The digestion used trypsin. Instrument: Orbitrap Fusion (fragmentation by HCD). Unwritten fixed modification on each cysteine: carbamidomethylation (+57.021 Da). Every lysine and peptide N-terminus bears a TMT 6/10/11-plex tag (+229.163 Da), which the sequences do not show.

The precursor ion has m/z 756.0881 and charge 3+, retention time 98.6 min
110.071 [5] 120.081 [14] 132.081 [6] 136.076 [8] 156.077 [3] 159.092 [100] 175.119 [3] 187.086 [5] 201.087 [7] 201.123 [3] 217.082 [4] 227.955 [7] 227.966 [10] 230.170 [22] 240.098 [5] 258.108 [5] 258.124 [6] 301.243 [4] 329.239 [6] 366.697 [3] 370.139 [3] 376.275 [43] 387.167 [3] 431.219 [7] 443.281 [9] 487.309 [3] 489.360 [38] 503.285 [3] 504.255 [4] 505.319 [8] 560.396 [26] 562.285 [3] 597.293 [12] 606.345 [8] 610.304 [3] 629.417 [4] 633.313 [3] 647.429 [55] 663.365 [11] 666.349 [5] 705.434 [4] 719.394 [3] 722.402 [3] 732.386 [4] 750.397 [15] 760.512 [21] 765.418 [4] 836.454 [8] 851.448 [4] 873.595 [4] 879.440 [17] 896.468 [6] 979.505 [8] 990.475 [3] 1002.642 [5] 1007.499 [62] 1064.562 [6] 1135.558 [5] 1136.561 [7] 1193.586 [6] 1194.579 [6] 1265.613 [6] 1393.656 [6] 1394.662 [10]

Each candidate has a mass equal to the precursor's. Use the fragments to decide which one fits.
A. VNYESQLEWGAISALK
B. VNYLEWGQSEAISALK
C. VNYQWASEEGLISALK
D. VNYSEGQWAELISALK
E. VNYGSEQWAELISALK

Selected: E, VNYGSEQWAELISALK.

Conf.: confident
Ion assignments: 376.275 [y_1] | 489.360 [y_2] | 560.396 [y_3] | 647.429 [y_4] | 760.512 [y_5] | 873.595 [y_6] | 1002.642 [y_7] | 329.239 [b_1] | 443.281 [b_2] | 606.345 [b_3] | 663.365 [b_4] | 750.397 [b_5] | 879.440 [b_6] | 1007.499 [b_7] | 1193.586 [b_8] | 1393.656 [b_10] | 629.417 [y_4-H2O] | 732.386 [b_5-H2O] | 990.475 [b_7-NH3] | 301.243 [a_1] | 722.402 [a_5] | 851.448 [a_6] | 979.505 [a_7] | 201.087 [AE internal] | 201.123 [IS internal] | 217.082 [SE internal] | 240.098 [EQ-H2O internal] | 258.108 [EQ internal] | 258.124 [WA internal] | 387.167 [WAE internal] | 136.076 [imm Y] | 159.092 [imm W] | 230.170 [tag ion] | 1394.662 [b_10 M+1]